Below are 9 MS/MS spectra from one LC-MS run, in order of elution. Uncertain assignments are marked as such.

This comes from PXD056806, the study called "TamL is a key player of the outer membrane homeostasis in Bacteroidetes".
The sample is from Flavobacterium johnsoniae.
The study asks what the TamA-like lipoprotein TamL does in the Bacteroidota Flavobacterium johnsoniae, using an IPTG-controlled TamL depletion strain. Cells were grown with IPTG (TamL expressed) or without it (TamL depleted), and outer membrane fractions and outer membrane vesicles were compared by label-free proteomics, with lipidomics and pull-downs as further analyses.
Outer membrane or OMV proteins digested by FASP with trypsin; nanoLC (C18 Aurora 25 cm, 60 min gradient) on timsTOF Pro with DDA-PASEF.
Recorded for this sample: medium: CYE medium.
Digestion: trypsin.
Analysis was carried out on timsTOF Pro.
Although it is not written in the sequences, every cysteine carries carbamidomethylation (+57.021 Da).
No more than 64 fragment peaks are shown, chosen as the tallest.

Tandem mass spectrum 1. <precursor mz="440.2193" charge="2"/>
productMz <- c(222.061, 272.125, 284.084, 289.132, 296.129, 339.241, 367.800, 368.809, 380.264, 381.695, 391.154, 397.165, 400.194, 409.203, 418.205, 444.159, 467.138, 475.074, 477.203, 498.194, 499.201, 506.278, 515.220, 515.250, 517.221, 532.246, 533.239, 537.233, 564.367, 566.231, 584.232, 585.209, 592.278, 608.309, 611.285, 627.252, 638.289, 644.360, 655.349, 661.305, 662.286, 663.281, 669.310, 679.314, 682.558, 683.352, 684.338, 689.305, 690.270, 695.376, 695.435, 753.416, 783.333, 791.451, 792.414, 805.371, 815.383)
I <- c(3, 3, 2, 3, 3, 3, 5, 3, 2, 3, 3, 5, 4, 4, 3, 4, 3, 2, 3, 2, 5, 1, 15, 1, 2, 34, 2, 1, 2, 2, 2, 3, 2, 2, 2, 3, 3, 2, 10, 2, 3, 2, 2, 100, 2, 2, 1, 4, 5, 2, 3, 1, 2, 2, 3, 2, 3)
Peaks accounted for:
679.31,y5
532.25,y4
515.22,y4-NH3
400.19,y3-H2O
792.41,y6
662.29,y5-NH3
418.21,y3
661.31,y5-H2O
Proposed peptides:
  SLFNENR (confidence 99%)
Error: -0.7 ppm | Matched intensity: 55% | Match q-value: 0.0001

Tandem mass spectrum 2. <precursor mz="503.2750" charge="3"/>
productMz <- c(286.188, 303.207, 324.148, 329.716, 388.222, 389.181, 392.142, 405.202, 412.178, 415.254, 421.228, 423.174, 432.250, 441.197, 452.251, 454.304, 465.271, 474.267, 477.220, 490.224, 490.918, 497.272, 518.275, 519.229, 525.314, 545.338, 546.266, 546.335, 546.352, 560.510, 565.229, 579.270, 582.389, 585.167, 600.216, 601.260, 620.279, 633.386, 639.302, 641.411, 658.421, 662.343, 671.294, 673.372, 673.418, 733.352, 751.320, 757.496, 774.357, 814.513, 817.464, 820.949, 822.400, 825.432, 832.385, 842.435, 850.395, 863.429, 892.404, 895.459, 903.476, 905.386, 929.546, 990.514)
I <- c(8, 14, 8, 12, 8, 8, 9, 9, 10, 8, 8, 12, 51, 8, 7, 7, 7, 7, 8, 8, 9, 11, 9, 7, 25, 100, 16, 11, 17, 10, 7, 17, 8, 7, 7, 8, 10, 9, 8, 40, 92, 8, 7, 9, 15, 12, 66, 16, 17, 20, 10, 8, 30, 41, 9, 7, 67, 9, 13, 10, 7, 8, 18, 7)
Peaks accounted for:
751.32,b7
929.55,y9
579.27,b5
757.50,y7
497.27,precursor-H2O^3
465.27,y9^2
Proposed peptides:
  INTSYGDILAELAK (confidence 45%)

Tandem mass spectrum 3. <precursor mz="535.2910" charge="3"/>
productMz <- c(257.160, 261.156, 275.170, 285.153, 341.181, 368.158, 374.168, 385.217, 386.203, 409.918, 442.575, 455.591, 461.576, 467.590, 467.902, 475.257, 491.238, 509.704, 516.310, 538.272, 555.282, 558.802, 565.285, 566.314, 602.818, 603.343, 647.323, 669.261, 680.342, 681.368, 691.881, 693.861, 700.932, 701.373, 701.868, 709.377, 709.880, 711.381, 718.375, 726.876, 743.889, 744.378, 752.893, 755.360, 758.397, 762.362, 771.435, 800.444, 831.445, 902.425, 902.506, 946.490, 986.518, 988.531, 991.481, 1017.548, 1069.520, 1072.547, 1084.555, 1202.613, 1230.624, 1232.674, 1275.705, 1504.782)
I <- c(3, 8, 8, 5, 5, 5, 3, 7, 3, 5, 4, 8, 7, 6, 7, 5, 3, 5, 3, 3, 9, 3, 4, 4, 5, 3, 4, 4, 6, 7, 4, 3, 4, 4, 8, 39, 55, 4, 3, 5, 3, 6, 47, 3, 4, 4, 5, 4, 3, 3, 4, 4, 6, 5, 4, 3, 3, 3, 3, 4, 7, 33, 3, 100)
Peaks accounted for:
1504.78,y14
709.88,y13^2 13C
752.89,y14^2
709.38,y13^2
1232.67,y11
275.17,y2
385.22,y3-H2O
744.38,y14-NH3^2
771.44,y7
566.31,y10^2
257.16,y2-H2O
603.34,y5
386.20,y3-NH3
743.89,y14-H2O^2
516.31,y4
374.17,internal SGQT
Proposed peptides:
  VSGQTGFRAPSLQQK (confidence 99%)
Error: +2.1 ppm | Matched intensity: 59% | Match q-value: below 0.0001

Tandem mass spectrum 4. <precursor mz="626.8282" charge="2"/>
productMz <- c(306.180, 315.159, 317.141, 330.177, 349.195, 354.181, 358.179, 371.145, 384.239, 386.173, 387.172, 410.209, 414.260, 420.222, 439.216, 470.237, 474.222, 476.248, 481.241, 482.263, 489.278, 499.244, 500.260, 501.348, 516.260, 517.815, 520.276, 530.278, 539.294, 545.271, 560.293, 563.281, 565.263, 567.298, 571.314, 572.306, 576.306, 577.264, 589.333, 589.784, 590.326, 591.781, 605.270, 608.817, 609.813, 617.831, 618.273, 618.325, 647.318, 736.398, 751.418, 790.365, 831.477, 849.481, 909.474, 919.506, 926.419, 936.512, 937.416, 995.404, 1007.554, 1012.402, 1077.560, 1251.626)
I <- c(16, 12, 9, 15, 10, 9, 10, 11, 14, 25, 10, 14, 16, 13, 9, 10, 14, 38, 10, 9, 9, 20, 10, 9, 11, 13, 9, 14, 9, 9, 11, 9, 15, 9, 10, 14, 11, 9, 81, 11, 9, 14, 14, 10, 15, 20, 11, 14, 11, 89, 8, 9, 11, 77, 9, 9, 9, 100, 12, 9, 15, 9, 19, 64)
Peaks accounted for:
936.51,y9
736.40,y7
589.33,y6
849.48,y8
476.25,y5
386.17,b5-H2O
499.24,b6-H2O
617.83,precursor-H2O^2
1077.56,y11-NH3
1007.55,y10
572.31,y6-NH3
618.33,precursor-NH3^2
831.48,y8-H2O
576.31,y12^2
571.31,y6-H2O
317.14,b4
567.30,y12-H2O^2
Proposed peptides:
  TGSASLFLGNGTK (confidence 99%)
Error: -3.2 ppm | Matched intensity: 50% | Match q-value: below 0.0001

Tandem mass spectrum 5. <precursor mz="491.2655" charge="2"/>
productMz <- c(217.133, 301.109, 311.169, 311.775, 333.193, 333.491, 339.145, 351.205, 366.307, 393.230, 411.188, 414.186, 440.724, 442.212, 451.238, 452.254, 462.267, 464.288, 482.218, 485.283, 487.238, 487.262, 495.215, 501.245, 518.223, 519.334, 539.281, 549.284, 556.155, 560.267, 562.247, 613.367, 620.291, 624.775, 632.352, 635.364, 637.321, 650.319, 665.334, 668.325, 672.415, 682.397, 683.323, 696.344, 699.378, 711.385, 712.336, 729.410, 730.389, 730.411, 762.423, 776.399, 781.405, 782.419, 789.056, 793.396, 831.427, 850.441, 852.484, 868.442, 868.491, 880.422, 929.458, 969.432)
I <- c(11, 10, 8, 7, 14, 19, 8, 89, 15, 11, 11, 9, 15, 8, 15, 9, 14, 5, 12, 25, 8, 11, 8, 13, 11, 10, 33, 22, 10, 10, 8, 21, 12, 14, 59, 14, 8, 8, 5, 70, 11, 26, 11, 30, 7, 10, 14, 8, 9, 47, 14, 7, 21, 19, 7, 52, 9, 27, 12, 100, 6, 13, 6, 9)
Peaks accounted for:
868.44,y8
351.21,y3
668.33,y6
539.28,y5
850.44,y8-H2O
781.41,y7
333.19,y3-H2O
452.25,y4
650.32,y6-H2O
Proposed peptides:
  ISLESTFGK (confidence 99%)
Error: -1.4 ppm | Matched intensity: 32% | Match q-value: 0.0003

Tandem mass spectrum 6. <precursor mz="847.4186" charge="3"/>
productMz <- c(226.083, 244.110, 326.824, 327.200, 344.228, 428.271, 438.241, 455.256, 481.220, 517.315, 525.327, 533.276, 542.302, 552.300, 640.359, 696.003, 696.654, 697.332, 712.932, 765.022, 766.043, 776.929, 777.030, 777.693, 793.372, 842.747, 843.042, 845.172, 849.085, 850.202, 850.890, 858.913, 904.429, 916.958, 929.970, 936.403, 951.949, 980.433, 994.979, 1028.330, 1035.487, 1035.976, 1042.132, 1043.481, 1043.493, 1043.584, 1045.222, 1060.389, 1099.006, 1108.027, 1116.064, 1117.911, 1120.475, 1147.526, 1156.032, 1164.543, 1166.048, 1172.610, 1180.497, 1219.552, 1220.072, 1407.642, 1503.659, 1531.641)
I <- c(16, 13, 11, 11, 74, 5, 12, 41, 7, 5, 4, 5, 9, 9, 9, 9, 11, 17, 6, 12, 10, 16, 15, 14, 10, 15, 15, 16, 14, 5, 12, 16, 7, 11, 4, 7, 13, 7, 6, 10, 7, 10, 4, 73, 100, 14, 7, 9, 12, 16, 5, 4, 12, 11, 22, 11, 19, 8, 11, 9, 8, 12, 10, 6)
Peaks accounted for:
1043.49,y18^2
455.26,b4
1156.03,y20-NH3^2
858.91,y14^2
438.24,b4-NH3
1099.01,y19-NH3^2
327.20,b3
1164.54,y20^2
1503.66,y12-NH3
994.98,y17^2
533.28,y4
Proposed peptides:
  LVNQPSANPVNYNNLMTHWEAK (confidence 90%)
Error: +2.4 ppm | Matched intensity: 27% | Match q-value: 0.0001

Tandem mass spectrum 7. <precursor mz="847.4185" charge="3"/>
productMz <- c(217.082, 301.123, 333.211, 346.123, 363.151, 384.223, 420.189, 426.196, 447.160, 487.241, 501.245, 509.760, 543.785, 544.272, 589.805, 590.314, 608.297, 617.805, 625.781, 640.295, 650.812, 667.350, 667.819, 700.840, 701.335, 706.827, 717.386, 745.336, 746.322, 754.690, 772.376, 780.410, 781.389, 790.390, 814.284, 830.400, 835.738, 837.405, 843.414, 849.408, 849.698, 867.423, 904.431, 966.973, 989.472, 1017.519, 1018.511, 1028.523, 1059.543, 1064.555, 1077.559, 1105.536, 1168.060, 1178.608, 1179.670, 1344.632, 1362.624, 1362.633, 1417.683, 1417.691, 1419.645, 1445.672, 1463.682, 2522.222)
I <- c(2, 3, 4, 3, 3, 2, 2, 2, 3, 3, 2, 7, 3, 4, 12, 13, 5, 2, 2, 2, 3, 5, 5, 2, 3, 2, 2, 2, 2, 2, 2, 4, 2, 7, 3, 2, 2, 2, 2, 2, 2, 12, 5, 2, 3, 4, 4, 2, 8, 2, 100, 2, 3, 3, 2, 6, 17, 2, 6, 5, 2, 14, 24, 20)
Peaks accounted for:
1077.56,y10
1463.68,b12
1445.67,b12-H2O
589.81,y11^2
867.42,y8
1059.54,y10-H2O
790.39,b6
1344.63,b11-H2O
904.43,b7
608.30,b10-H2O^2
333.21,y3
1017.52,b8
1178.61,y11
346.12,internal SEE
837.41,b14^2
849.41,y8-H2O
1362.63,b11
217.08,internal SE
772.38,b6-H2O
Proposed peptides:
  YHFQTLNLSEETPLSNTTMSVK (confidence 90%)
Error: +2.8 ppm | Matched intensity: 56% | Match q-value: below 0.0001

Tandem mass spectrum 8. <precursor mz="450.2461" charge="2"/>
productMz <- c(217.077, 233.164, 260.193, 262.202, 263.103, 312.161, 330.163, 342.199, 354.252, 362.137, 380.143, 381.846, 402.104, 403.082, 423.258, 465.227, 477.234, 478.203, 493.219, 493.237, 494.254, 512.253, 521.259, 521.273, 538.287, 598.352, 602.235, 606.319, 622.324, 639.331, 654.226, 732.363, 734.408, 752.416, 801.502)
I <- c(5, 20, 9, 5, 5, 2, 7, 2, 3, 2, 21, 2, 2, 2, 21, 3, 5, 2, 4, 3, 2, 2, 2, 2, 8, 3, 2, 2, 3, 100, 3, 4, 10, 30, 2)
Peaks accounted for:
639.33,y5
752.42,y6
380.14,internal DTY
423.26,y3
233.16,a2
734.41,y6-H2O
260.19,y2
330.16,internal IDT
477.23,b4
Proposed peptides:
  FIDTYIK (confidence 85%)
  FITDYIK (confidence 10%)
The peaks leave doubt about the order of one residue pair.
Error: -2.6 ppm | Matched intensity: 74% | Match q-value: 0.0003

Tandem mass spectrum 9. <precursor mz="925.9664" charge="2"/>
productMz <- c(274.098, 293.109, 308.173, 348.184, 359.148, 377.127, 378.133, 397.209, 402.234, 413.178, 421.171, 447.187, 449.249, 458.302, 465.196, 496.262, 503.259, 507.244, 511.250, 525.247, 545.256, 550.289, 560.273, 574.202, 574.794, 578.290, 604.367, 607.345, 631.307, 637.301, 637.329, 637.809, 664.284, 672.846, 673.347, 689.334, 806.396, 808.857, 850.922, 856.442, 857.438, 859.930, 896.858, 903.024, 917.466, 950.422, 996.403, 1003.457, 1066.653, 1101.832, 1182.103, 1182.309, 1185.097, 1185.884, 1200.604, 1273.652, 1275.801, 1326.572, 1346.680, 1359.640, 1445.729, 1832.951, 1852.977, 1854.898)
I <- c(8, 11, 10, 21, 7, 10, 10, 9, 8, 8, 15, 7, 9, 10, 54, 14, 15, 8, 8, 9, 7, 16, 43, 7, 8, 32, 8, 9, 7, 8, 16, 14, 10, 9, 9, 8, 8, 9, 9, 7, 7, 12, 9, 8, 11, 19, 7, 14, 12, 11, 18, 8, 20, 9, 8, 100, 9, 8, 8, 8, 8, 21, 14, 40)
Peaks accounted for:
1273.65,y10
465.20,internal EYTA
560.27,b5-H2O
578.29,b5
348.18,y3
950.42,y7
637.33,y10^2
550.29,a5
917.47,precursor-NH3^2
672.85,y11^2
673.35,y11^2 13C
1445.73,y12
507.24,b4
Proposed peptides:
  IEYTAPIIYEYFSNK (confidence 90%)
Error: +2.4 ppm | Matched intensity: 39% | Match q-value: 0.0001